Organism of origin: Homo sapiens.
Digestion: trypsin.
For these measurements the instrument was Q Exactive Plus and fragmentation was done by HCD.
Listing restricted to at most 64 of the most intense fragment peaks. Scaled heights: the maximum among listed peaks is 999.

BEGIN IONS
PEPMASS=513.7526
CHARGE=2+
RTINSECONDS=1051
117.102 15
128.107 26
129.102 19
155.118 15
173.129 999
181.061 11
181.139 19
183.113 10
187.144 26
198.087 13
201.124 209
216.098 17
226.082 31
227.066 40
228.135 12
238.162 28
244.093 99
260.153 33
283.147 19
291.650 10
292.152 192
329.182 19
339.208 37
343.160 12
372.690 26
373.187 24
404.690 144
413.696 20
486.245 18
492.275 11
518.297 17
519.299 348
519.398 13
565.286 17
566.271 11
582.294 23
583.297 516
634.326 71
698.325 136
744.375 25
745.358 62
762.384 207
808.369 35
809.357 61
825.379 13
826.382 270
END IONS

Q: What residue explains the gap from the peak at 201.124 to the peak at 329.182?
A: Here the gap is 128.058, a match for glutamine (Q) with its residue mass of 128.059.

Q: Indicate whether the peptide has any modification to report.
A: Yes: oxidation on M6 and a heavy SILAC label on R9.

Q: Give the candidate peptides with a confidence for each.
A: {"TVQDPM[Oxidation]TGR[Label:13C(6)]": "99%"}

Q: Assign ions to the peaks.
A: 173.129 (a2) | 181.139 (y1) | 183.113 (b2-H2O) | 201.124 (b2) | 216.098 (internal QD-CO) | 228.135 (internal VQ) | 238.162 (y2) | 244.093 (internal QD) | 260.153 (y5-CH4SO++) | 283.147 (y5-H2O++) | 292.152 (y5++) | 329.182 (b3) | 339.208 (y3) | 343.160 (internal VQD) | 404.690 (y7-H2O++) | 413.696 (y7++) | 486.245 (y4) | 519.299 (y5-CH4SO) | 565.286 (y5-H2O) | 566.271 (y5-NH3) | 583.297 (y5) | 634.326 (y6-CH4SO) | 698.325 (y6) | 762.384 (y7-CH4SO) | 808.369 (y7-H2O) | 809.357 (y7-NH3) | 826.382 (y7)

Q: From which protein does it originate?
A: Ribosome biogenesis protein BOP1 (BOP1, Q14137), residues 184 to 192.

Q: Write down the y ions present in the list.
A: y1, y2, y3, y4, y5, y6 and y7.

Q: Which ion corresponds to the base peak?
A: m/z 173.129 represents a2, namely the first 2 residues (TV), charge 1+, minus CO.